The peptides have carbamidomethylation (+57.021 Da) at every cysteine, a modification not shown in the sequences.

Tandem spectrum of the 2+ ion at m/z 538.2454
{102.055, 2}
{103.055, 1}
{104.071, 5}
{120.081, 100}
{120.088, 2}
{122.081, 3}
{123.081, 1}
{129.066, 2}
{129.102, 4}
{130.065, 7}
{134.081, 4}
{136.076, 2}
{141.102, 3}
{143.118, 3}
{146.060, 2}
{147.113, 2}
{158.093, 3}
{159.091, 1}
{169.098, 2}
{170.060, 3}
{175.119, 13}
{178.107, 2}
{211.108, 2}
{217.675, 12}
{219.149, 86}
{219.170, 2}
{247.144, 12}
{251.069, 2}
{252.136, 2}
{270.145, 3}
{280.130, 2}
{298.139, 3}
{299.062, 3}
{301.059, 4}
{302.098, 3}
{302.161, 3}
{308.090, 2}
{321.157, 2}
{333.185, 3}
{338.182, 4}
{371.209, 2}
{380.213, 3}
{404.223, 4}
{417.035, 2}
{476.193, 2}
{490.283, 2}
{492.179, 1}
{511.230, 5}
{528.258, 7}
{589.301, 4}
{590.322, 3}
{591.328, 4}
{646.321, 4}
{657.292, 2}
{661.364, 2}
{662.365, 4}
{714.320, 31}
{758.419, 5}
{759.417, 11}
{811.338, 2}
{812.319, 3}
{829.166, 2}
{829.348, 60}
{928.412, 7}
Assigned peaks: {"102.06": "E immonium", "120.08": "F immonium", "136.08": "Y immonium", "158.09": "y1-17", "159.09": "W immonium", "175.12": "y1", "219.15": "a2", "247.14": "b2", "302.10": "internal-DGE", "321.16": "y2-17", "338.18": "y2", "511.23": "y3-17", "528.26": "y3", "657.29": "y4", "714.32": "y5", "811.34": "y6-18", "812.32": "y6-17", "829.35": "y6", "928.41": "y7"}
Best candidate: FVDGEW[Trp->Kynurenin]YR [90%]
Modifications: oxidation to kynurenine on W6; Monoisotopic mass: 1074.4771 Da; Intensity explained: 71%; Bonds covered: 7 of 7; Protein match: Staphylococcal nuclease domain-containing protein 1 (SND1, Q7KZF4); Species: Homo sapiens; Precursor neutral mass: 1074.476 Da; Residues the ladder does not order: none

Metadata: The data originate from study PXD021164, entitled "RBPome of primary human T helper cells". Derived from Homo sapiens. Conditions of this sample: material: CD4+ T helper cells (TH0 culture); treatment: UV crosslinking; extract: oligo-dT RNA interactome capture eluate, RNase treated. Protease for the digest: trypsin. The mass spectrometer used was Q Exactive HF, with HCD as the fragmentation method.